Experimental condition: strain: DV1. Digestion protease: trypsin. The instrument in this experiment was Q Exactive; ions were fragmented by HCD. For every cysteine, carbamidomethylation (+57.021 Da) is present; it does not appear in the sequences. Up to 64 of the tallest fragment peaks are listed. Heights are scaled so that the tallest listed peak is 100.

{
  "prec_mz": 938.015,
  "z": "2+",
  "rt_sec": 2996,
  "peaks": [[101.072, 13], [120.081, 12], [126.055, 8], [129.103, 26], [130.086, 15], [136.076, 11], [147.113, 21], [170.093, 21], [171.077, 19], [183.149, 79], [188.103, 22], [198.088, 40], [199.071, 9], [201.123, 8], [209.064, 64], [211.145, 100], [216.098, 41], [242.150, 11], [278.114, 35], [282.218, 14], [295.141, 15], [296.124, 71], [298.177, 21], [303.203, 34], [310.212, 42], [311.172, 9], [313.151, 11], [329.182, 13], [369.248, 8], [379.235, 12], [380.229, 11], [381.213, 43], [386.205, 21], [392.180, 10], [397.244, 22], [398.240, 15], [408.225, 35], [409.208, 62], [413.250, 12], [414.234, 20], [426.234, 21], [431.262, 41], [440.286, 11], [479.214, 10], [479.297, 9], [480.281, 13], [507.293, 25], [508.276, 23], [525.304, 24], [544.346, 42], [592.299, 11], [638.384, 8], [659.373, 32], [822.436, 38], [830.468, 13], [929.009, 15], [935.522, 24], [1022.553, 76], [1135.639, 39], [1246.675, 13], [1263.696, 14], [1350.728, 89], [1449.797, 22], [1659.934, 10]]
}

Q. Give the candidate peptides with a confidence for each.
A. QSPLVSQLSLYDIQGVK
Reliability: 99%
Other candidates: nothing close

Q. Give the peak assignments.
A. 101.07: a(1); 129.10: y(1)-H2O; 130.09: y(1)-NH3; 136.08: imm(Y); 147.11: y(1); 183.15: int(PL-CO); 188.10: a(2); 198.09: b(2)-H2O; 199.07: b(2)-NH3; 201.12: int(LS); 211.15: int(PL); 216.10: b(2); 242.15: int(QL); 295.14: b(3)-H2O; 296.12: b(3)-NH3; 298.18: int(SPL); 303.20: y(3); 310.21: int(PLV); 311.17: int(SQL-H2O); 313.15: b(3); 329.18: int(SQL); 392.18: int(LYD); 397.24: int(SPLV); 398.24: a(4); 408.23: b(4)-H2O; 409.21: b(4)-NH3; 413.25: y(4)-H2O; 414.23: y(4)-NH3; 426.23: b(4); 431.26: y(4); 479.21: int(SLYD); 507.29: b(5)-H2O; 508.28: b(5)-NH3; 525.30: b(5); 544.35: y(5); 638.38: int(PLVSQL); 659.37: y(6); 822.44: y(7); 830.47: y(15)^2; 929.01: parent-H2O^2; 935.52: y(8); 1022.55: y(9); 1135.64: y(10); 1246.68: y(11)-NH3; 1263.70: y(11); 1350.73: y(12); 1449.80: y(13); 1659.93: y(15)

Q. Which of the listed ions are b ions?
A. b2, b3, b4 and b5.

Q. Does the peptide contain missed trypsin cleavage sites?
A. No missed cleavages.